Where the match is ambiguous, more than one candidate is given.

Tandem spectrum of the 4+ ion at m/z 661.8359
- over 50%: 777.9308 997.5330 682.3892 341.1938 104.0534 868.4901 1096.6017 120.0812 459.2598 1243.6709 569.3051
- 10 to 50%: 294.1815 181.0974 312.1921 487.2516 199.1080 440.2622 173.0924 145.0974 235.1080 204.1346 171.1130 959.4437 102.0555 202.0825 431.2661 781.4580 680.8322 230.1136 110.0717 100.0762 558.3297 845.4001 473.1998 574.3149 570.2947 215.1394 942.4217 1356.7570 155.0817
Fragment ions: {"204.1346": "y2", "341.1938": "y3", "440.2622": "y4", "569.3051": "y5", "682.3892": "y6", "781.4580": "y7", "868.4901": "y8", "997.5330": "y9", "1096.6017": "y10", "1243.6709": "y11", "1356.7570": "y12", "777.9308": "y14^2+", "173.0924": "b2", "487.2516": "b5", "845.4001": "b8", "959.4437": "b9", "155.0817": "b2-H2O", "570.2947": "b6-H2O", "942.4217": "b9-NH3", "145.0974": "a2", "459.2598": "a5", "171.1130": "internal-PT-CO", "181.0974": "internal-PT-H2O", "199.1080": "internal-PT", "202.0825": "internal-SN", "215.1394": "internal-LT", "230.1136": "internal-TQ", "294.1815": "internal-PTL-H2O", "312.1921": "internal-PTL", "473.1998": "internal-TQEN", "558.3297": "internal-PTLFV", "102.0555": "imm(E)", "104.0534": "imm(M)", "110.0717": "imm(H)", "120.0812": "imm(F)"}
Top hit: ATSNLTQENMPTLFVESVLEVHGK (0.99)
PTMs: none
Molecular formula: C115H186N30O39S
Matched intensity: 92%
Precursor neutral mass: 2643.314 Da
Residues the ladder does not order: A1-T2, S3-L5, T6-E8, P11-T12, G23-K24

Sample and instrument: The sample was taken from Homo sapiens. The sample: material: bladder tissue; method: LC-MS/MS, Q Exactive HF. The proteins were cleaved with trypsin. Fragmentation = HCD.